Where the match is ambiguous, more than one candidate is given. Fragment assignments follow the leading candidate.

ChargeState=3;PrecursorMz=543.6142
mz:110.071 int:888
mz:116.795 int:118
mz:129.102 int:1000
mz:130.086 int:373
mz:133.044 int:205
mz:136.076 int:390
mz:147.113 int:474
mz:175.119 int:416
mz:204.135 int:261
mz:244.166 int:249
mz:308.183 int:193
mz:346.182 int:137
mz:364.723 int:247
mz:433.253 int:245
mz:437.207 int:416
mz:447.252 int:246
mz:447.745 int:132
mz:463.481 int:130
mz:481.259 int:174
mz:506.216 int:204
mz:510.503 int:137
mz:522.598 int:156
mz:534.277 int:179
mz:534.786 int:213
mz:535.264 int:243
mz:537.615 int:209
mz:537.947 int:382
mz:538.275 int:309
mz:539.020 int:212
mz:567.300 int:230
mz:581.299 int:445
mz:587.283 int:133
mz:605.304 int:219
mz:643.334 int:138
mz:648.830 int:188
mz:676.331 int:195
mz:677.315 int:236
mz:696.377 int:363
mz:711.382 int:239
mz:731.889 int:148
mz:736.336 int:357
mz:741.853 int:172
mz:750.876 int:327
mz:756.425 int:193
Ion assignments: 147.113 y1 +K; 204.135 y2 +G; 605.304 y5 +HYT; 736.336 y6 +M; 437.207 y7++ +H; 756.425 b7; 447.252 b8++ +H; 581.299 b10++ +MH; 741.853 b13++ +YTG; 129.102 y1-H2O; 130.086 y1-NH3; 587.283 y5-H2O; 534.277 y9-H2O++; 537.615 p-H2O+++; 537.947 p-NH3+++; 481.259 VLHM internal; 110.071 H immonium; 136.076 Y immonium
Peptide matches:
#1 SRKGDVLHMHYTGK (very likely, 90%)
Modifications: none | Molecular formula: C70H113N23O20S | Error: -2.8 ppm | Bonds covered: 6 of 13 | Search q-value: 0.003 | Residues whose order the peaks leave open: S1-L7, Y11-T12

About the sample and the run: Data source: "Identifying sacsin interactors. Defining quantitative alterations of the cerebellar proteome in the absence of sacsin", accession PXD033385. The study's record names Homo sapiens and Mus musculus. Sample conditions: strain: C57BL/6; material: cerebellum; genotype: wild type; extract: whole tissue lysate (8 M urea); method: Orbitrap Exploris 480. Proteolysis was carried out with trypsin. The data were collected using HCD fragmentation.